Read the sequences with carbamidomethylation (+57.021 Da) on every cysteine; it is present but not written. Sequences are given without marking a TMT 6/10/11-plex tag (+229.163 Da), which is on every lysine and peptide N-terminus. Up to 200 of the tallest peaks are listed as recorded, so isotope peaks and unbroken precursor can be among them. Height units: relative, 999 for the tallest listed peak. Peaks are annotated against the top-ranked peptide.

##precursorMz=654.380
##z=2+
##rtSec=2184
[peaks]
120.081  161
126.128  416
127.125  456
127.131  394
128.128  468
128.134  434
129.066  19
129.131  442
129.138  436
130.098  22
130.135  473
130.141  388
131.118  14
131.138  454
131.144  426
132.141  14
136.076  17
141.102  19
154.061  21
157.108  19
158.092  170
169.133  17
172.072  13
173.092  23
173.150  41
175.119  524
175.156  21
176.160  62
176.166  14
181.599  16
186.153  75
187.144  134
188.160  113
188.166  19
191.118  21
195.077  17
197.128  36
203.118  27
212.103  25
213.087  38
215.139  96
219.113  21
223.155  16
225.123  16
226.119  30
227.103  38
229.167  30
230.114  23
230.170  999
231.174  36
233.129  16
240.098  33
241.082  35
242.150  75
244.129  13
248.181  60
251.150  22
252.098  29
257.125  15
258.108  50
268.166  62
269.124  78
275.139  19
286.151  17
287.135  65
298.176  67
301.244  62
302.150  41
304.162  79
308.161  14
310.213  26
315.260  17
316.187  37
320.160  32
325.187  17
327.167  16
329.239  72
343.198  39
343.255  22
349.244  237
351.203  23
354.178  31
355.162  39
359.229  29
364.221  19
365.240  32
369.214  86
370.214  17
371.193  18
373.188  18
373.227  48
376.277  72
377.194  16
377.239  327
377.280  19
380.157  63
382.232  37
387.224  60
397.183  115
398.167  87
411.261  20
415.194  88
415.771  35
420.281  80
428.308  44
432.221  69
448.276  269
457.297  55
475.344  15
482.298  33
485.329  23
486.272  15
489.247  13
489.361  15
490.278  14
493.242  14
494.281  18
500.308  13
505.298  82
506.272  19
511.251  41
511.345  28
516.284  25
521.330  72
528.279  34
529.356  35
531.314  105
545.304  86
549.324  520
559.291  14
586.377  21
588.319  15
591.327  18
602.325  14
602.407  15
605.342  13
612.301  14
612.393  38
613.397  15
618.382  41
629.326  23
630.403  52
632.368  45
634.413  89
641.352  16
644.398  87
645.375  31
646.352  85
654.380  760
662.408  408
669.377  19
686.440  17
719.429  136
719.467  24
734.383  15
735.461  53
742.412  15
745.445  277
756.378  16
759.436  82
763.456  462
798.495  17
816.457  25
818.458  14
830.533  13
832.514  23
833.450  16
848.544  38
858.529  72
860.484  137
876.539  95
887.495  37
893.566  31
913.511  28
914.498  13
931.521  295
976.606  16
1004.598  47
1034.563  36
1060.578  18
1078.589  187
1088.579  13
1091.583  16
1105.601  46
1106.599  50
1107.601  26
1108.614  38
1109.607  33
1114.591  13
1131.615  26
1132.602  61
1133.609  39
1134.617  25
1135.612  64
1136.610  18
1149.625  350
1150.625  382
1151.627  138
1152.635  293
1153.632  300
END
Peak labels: y1 +R at 175.119; y2 +E at 304.162; y3 +Q at 432.221; y4 +L at 545.304; y5 +T at 646.352; y6 +L at 759.436; y7 +T at 860.484; y8 +A at 931.521; b1 +F at 377.239; b2 +A at 448.276; b3 +T at 549.324; b4 +L at 662.408; b5 +T at 763.456; b6 +L at 876.539; b7 +Q at 1004.598; y1-H2O at 157.108; y1-NH3 at 158.092; y2-H2O at 286.151; y2-NH3 at 287.135; y3-NH3 at 415.194; y4-NH3 at 528.279; y5-NH3 at 629.326; y6-NH3 at 742.412; y8-H2O at 913.511; y8-NH3 at 914.498; b3-H2O at 531.314; b4-H2O at 644.398; b5-H2O at 745.445; b6-H2O at 858.529; a1 at 349.244; a2 at 420.281; a3 at 521.330; a4 at 634.413; a5 at 735.461; a6 at 848.544; a7 at 976.606; precursor-H2O^2+ at 645.375; precursor^2+ at 654.380; internal AT at 173.092; internal TL-CO at 187.144; internal TL-H2O at 197.128; internal TL at 215.139; internal QE-CO at 230.114; internal QE-H2O at 240.098; internal LQ at 242.150; internal QE at 258.108; internal TLT-H2O at 298.176; internal TLT at 316.187; internal TLQ-H2O at 325.187; internal TLQ at 343.198; internal LQE at 371.193; internal ATLT at 387.224; imm(F) at 120.081; tag ion at 230.170; reporter at 126.128; reporter at 127.125; reporter at 127.131; reporter at 128.128; reporter at 128.134; reporter at 129.131; reporter at 129.138; reporter at 130.135; reporter at 130.141; reporter at 131.138; reporter at 131.144; reporter isotope at 132.141; tag ion isotope at 231.174
Best match: FATLTLQER
Conf.: confident
Molecular formula: C56[13C]4H99N14[15N]O17
Monoisotopic mass: 1306.7448 Da
Matched intensity: 69%
Bonds covered: 8 of 8
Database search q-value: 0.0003
Observed mass: 1306.745 Da
Residues the ladder does not order: none

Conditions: Sample: Rattus norvegicus. The sample: material: whole brain. Cleavage enzyme: trypsin. Fragmentation by HCD; spectra measured on Orbitrap Fusion.